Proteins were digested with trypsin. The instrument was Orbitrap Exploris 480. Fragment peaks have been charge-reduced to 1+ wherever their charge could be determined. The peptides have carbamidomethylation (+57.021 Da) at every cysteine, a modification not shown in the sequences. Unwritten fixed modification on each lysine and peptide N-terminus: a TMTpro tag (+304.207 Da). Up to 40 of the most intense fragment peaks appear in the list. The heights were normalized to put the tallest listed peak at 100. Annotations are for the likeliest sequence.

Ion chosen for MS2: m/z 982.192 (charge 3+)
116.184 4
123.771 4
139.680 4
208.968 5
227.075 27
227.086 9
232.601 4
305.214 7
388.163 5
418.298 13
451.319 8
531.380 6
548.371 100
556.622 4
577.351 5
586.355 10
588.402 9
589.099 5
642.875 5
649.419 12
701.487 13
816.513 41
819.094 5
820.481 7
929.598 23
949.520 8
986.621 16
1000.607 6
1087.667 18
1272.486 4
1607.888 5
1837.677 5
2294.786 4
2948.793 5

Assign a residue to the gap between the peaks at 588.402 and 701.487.
They sit 113.085 apart, and that matches leucine or isoleucine (L/I) (residue mass 113.084).

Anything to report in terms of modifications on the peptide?
Yes, it is modified: oxidation on M16.

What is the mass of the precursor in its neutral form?
M = (m/z − 1.00728) × 3 = 2943.554 Da.

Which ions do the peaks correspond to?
[(451.32, "y1"), (548.37, "y2"), (649.42, "y3"), (820.48, "y5"), (949.52, "y6"), (418.30, "b1"), (531.38, "b2"), (588.40, "b3"), (701.49, "b4"), (816.51, "b5"), (929.60, "b6"), (986.62, "b7"), (1087.67, "b8"), (305.21, "tag ion")]

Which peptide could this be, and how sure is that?
IIGIDLGTTNSCVSIM[Oxidation]EGNTPK (prob. 99%)

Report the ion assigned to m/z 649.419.
mz=649.419; ion=y3; description=the last 3 residues (TPK), charge 1+

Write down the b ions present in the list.
b1, b2, b3, b4, b5, b6, b7 and b8.

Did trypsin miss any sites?
Count: 0.

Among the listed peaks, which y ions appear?
y1, y2, y3, y5 and y6.